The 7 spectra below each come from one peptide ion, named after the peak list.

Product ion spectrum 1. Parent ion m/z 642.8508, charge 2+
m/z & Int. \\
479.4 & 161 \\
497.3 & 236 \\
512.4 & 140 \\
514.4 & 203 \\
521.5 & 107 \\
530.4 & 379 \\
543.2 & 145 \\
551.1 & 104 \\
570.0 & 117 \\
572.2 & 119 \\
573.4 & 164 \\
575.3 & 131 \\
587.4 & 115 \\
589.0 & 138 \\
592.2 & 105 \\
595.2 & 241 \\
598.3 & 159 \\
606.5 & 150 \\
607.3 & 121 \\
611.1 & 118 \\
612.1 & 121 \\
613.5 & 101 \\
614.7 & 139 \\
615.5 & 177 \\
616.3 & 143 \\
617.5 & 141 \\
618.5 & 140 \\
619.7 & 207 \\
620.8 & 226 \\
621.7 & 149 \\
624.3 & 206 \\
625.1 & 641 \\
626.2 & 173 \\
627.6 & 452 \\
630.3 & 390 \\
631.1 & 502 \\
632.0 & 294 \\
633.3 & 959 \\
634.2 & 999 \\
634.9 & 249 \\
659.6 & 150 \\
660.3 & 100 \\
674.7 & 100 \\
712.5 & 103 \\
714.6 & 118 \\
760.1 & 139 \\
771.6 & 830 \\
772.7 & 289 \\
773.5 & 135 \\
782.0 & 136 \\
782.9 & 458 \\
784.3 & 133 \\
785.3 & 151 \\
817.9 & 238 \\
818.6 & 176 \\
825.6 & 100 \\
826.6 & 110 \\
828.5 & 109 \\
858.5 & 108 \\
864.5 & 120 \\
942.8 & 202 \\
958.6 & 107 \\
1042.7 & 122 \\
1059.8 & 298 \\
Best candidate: LSAAGNPTPSITR
Confidence in the match: 90%
Annotated peaks: b_6 at 514.4, y_5 at 573.4, precursor-H2O^2 at 634.2, y_6 at 674.7, b_8 at 712.5, y_7 at 771.6, y_7 isotope at 772.7, y_9 at 942.8

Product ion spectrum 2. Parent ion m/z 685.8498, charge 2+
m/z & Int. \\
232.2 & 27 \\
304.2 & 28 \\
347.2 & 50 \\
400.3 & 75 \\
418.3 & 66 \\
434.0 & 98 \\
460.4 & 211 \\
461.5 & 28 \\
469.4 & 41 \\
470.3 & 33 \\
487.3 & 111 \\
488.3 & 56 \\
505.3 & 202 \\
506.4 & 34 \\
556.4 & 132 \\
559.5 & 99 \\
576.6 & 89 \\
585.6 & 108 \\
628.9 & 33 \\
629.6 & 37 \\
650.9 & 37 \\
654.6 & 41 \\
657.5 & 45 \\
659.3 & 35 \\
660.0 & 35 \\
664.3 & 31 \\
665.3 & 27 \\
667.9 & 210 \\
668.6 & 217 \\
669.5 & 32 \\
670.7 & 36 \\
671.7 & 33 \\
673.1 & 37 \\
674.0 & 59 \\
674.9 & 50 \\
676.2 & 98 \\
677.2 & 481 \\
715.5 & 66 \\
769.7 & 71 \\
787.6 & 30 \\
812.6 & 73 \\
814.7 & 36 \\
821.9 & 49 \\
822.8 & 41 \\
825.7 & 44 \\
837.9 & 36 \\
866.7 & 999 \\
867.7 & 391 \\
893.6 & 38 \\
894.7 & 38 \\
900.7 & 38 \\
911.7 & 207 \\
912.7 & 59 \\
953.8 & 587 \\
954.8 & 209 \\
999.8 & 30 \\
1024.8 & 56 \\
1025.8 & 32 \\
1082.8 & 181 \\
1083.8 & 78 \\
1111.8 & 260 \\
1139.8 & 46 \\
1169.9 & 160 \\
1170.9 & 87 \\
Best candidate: NSSESPPLVLDGR
Confidence in the match: 99%
Annotated peaks: y_2 at 232.2, y_3 at 347.2, b_4-H2O at 400.3, b_4 at 418.3, y_8^2 at 434.0, y_4 at 460.4, y_4 isotope at 461.5, b_5-H2O at 487.3, b_5 at 505.3, b_5 isotope at 506.4, y_5 at 559.5, y_11-H2O^2 at 576.6, y_11^2 at 585.6, y_6-H2O at 654.6, precursor-H2O^2 at 677.2, y_7 at 769.7, b_8 at 812.6, y_8 at 866.7, y_8 isotope at 867.7, b_9-H2O at 893.6, b_9 at 911.7, b_9 isotope at 912.7, y_9 at 953.8, y_9 isotope at 954.8, b_10 at 1024.8, b_10 isotope at 1025.8, y_10 at 1082.8, y_10 isotope at 1083.8, a_11 at 1111.8, b_11 at 1139.8, y_11 at 1169.9, y_11 isotope at 1170.9

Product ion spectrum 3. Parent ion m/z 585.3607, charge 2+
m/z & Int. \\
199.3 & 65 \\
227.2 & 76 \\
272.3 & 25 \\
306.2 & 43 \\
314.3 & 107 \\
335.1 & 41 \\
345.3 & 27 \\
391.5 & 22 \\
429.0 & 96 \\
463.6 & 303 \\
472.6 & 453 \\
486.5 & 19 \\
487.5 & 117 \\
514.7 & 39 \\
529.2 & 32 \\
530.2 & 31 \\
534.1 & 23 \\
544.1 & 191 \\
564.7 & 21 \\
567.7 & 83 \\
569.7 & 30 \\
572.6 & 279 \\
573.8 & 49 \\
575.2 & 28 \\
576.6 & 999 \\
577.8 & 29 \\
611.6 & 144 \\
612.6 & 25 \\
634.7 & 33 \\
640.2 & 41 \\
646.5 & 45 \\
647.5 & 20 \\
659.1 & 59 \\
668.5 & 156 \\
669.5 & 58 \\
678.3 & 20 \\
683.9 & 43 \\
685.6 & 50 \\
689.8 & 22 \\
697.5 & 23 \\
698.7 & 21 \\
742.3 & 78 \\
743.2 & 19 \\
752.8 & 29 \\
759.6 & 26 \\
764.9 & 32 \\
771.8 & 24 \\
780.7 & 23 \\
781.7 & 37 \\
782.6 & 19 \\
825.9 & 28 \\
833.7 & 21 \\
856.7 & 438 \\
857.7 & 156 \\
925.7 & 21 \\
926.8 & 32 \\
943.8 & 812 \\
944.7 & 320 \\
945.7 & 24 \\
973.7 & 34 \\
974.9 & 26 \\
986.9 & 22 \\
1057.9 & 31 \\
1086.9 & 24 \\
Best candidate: LLSPLSLTTPK
Confidence in the match: 99%
Annotated peaks: a_2 at 199.3, b_3 at 314.3, y_3 at 345.3, y_8^2 at 429.0, y_9-H2O^2 at 463.6, y_9^2 at 472.6, precursor-H2O^2 at 576.6, b_6 at 611.6, b_6 isotope at 612.6, y_6 at 646.5, y_6 isotope at 647.5, y_7 at 759.6, y_8 at 856.7, y_8 isotope at 857.7, y_9-H2O at 925.7, y_9 at 943.8, y_9 isotope at 944.7

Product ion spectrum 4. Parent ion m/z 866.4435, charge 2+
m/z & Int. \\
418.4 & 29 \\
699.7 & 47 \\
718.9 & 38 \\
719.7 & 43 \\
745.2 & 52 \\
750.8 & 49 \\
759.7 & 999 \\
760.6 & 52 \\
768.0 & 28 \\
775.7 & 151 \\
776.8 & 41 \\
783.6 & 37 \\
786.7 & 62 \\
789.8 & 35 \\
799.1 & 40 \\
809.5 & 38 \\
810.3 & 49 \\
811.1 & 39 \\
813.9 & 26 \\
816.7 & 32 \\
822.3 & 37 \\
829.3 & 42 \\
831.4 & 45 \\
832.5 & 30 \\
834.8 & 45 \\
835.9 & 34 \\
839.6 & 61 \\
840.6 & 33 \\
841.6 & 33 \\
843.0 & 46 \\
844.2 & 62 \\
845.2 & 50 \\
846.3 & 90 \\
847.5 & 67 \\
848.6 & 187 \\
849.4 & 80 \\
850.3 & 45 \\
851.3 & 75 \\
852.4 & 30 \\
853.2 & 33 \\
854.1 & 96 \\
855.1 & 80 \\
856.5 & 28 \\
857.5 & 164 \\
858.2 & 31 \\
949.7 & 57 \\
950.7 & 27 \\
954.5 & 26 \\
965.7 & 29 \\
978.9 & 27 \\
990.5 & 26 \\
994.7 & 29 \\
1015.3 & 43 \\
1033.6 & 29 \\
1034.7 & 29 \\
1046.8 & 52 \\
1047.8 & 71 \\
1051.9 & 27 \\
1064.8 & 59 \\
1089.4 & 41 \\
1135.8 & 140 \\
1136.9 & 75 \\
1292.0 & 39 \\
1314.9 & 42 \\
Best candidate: LTPEGVADYSPALSPSK
Confidence in the match: 99%
Annotated peaks: y_4 at 418.4, y_7 at 699.7, y_15^2 at 759.7, b_8 at 783.6, y_8 at 786.7, precursor-H2O^2 at 857.5, y_9 at 949.7, y_9 isotope at 950.7, b_10 at 1033.6, y_10-H2O at 1046.8, y_10-NH3 at 1047.8, y_10 at 1064.8, y_11 at 1135.8, y_11 isotope at 1136.9, b_13 at 1314.9

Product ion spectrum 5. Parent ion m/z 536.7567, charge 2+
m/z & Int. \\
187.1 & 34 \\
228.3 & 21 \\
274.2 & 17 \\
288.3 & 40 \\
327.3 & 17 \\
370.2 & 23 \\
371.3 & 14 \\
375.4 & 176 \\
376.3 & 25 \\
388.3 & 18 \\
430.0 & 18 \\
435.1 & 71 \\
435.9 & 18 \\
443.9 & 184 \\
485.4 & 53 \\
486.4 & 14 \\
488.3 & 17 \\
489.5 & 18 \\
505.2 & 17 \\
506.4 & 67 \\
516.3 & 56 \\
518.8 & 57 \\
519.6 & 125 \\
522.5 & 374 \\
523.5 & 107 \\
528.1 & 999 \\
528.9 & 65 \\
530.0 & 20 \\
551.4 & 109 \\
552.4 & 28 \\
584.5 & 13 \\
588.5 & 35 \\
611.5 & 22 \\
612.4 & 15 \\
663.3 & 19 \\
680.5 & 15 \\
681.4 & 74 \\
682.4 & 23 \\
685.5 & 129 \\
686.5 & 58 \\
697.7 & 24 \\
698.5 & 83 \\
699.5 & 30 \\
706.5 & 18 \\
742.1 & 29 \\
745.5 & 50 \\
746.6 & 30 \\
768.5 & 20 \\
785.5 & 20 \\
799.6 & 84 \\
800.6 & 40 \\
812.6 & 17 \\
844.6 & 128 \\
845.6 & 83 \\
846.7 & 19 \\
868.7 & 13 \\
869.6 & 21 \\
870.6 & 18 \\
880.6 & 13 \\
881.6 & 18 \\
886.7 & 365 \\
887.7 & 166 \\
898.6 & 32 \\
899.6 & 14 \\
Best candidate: GESNYFSLR
Confidence in the match: 99%
Annotated peaks: b_2 at 187.1, y_2 at 288.3, b_4-H2O at 370.2, y_3 at 375.4, y_3 isotope at 376.3, b_4 at 388.3, y_7^2 at 443.9, y_4 at 522.5, y_4 isotope at 523.5, precursor-H2O^2 at 528.1, b_5 at 551.4, b_5 isotope at 552.4, b_6-NH3 at 681.4, b_6-NH3 isotope at 682.4, y_5 at 685.5, y_5 isotope at 686.5, b_6 at 698.5, b_6 isotope at 699.5, b_7-NH3 at 768.5, b_7 at 785.5, y_6 at 799.6, y_6 isotope at 800.6, y_7-NH3 at 869.6, y_7 at 886.7, y_7 isotope at 887.7, b_8 at 898.6, b_8 isotope at 899.6

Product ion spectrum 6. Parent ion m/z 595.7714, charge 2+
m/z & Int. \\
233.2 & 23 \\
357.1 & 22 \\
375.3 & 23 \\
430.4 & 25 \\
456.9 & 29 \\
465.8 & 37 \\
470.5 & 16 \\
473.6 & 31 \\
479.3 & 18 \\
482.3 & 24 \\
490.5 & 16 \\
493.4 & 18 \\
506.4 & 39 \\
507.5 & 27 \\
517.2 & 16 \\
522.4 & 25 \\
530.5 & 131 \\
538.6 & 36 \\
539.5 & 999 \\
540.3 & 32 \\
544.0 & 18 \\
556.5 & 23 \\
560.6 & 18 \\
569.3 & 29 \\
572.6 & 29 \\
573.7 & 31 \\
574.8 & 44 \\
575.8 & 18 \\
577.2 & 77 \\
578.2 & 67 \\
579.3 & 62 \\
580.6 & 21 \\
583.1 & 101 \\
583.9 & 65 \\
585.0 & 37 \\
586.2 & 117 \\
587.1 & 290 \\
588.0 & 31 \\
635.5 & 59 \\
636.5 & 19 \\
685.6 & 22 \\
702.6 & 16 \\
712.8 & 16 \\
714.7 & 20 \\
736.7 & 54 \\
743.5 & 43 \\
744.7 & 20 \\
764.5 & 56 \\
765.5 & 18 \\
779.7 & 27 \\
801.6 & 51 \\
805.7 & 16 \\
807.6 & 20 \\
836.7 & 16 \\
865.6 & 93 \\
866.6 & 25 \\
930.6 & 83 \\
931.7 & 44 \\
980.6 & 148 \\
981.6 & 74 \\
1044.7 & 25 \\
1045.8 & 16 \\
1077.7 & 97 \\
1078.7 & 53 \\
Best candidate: IPDTEEMAER
Confidence in the match: 99%
Annotated peaks: y_3 at 375.3, y_4 at 506.4, y_9-H2O^2 at 530.5, y_9^2 at 539.5, b_5 at 556.5, precursor-H2O^2 at 587.1, y_5 at 635.5, y_5 isotope at 636.5, b_6 at 685.6, y_6 at 764.5, y_6 isotope at 765.5, y_7 at 865.6, y_7 isotope at 866.6, y_8 at 980.6, y_8 isotope at 981.6, y_9 at 1077.7, y_9 isotope at 1078.7

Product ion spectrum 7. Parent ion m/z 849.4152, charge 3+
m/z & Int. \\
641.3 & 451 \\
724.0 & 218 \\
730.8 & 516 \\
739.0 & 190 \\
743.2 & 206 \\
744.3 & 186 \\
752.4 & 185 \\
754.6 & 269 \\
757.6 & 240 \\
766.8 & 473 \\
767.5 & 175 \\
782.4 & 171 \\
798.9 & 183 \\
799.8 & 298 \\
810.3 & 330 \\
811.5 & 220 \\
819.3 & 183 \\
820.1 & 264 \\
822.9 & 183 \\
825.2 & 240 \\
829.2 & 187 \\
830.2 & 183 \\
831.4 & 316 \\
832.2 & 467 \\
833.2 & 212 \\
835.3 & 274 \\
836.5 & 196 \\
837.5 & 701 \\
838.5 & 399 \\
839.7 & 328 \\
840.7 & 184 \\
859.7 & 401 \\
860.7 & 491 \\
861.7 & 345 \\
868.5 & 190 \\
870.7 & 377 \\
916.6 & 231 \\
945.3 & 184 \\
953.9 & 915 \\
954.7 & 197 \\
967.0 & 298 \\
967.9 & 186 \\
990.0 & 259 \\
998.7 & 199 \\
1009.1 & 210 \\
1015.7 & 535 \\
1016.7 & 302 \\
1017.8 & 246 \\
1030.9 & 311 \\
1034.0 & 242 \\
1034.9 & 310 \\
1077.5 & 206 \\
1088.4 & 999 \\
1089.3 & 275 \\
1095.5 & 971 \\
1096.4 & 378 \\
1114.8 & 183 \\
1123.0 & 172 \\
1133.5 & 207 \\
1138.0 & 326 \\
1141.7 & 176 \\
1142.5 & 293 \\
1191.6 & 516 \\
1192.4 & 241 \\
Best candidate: FLALDPAAAYITGQVFNIDGGM[Oxidation]VM[Oxidation]
Confidence in the match: 90%
Annotated peaks: y_6 at 641.3, y_7 at 754.6, b_15^2 at 766.8, b_8 at 799.8, y_8 at 868.5, b_9 at 870.7, b_18^2 at 953.9, y_9 at 1015.7, y_9 isotope at 1016.7, b_20-H2O^2 at 1030.9, y_10 at 1114.8, b_22^2 at 1141.7, b_23^2 at 1191.6

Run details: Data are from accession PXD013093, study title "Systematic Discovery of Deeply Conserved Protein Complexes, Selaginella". Organism of origin: Selaginella moellendorffii. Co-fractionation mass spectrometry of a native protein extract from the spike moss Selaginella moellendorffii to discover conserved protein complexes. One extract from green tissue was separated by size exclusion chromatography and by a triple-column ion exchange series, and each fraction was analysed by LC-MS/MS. Proteins were digested with trypsin. The spectra were recorded on Orbitrap Fusion Lumos. Fragment tolerance: 0.5 m/z.